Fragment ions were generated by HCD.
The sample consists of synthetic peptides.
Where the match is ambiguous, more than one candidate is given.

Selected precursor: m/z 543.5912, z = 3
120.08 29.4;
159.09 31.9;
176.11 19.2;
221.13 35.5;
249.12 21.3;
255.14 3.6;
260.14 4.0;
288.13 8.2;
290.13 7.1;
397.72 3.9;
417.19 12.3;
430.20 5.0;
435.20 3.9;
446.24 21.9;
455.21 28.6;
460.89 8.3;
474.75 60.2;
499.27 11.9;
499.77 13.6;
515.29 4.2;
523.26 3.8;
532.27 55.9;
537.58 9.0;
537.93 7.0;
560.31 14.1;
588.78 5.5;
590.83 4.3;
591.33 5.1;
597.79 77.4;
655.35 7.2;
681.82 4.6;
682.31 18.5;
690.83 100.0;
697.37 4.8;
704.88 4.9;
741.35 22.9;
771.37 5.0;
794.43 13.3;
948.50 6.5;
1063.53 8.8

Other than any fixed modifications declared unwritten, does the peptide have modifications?
Modifications to report: none.

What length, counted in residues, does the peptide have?
15 residues long.

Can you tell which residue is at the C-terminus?
R (arginine).

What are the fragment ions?
y6: 560.31
y7: 697.37
y8: 794.43
y8(2+): 397.72
y9(2+): 446.24
y10: 948.50
y10(2+): 474.75
y11: 1063.53
y11(2+): 532.27
y12(2+): 597.79
y13(2+): 690.83
y13(3+): 460.89
y14(2+): 741.35
b2: 249.12
b3: 435.20
y11-H2O(2+): 523.26
y12-H2O(2+): 588.78
y13-H2O(2+): 681.82
y13-NH3(2+): 682.31
b3-H2O: 417.19
a2: 221.13
parent-H2O(3+): 537.58
int TW-CO: 260.14
int TW: 288.13
imm. F: 120.08
imm. W: 159.09

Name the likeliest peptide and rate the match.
{"FTWMDGPPHGGLGTR": "very strong, 99%"}